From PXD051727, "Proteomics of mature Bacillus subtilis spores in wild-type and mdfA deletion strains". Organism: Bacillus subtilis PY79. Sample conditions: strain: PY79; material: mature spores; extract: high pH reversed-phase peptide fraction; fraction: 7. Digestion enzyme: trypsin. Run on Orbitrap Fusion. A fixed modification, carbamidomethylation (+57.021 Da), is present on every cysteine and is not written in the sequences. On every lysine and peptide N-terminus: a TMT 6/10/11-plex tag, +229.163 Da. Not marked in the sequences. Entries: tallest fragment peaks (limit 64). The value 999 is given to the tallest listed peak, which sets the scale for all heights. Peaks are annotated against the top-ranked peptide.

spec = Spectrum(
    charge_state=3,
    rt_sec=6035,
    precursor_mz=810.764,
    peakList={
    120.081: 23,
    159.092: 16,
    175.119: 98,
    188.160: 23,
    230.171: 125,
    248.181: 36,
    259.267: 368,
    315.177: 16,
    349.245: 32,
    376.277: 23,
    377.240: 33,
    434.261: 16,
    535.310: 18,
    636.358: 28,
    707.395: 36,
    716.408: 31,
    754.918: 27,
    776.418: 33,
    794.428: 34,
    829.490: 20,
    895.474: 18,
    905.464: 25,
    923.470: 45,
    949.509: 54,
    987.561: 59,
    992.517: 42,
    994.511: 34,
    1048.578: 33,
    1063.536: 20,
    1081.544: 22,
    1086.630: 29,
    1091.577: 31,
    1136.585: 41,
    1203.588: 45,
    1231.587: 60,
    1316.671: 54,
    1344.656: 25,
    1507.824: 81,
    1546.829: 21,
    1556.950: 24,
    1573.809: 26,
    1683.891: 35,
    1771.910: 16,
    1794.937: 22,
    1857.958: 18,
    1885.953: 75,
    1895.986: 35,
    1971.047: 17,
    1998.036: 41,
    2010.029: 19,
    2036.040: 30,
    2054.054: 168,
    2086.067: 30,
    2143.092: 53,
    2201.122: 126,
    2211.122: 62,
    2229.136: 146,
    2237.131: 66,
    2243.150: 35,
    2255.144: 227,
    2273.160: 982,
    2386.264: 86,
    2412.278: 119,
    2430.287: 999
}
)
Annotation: none made
Likeliest peptide: unknown
Observed mass: 2429.270 Da